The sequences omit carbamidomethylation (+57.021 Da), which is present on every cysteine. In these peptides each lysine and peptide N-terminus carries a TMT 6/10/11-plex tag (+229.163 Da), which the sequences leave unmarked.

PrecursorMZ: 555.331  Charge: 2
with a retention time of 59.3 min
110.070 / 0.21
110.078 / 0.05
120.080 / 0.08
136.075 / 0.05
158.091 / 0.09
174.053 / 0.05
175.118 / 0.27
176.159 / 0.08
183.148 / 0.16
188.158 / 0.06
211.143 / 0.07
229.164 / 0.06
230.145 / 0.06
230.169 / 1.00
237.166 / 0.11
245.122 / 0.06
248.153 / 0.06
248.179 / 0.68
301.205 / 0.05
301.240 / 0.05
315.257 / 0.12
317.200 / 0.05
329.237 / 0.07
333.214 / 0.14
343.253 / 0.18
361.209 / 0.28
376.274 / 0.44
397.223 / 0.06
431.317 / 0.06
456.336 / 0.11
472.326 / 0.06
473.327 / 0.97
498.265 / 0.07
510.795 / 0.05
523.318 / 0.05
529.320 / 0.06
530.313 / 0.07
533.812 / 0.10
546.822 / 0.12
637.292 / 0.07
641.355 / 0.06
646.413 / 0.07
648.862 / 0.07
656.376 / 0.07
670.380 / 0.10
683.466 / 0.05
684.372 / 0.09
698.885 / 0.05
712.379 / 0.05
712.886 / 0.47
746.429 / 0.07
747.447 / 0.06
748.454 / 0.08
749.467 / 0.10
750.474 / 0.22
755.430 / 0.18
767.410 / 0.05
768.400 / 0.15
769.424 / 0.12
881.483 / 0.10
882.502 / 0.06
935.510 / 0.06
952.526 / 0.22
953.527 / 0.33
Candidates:
  LLSTGFSR, probability 0.30
  LLW[Trp->Kynurenin]TTSR, probability 0.20
  LLQSTYR, probability 0.05
More than one peptide fits the precursor and some of the fragments.
Measured neutral mass: 1108.647 Da
Annotation, taking the likeliest candidate:
175.118  y_1
767.410  y_7
343.253  b_1
456.336  b_2
158.091  y_1-NH3
245.122  y_2-NH3
637.292  y_6-NH3
315.257  a_1
546.822  p-NH3^2
120.080  imm(F)
230.169  intact tag

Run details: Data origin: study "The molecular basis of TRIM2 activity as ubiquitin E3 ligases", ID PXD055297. The study covers Homo sapiens and Mus musculus. Conditions of this sample: method: TMT isobaric labelling, high pH reversed-phase fractionation, nanoLC-MS/MS DDA; fraction: fraction 7. Enzyme used for proteolysis: trypsin. The data were collected using HCD fragmentation.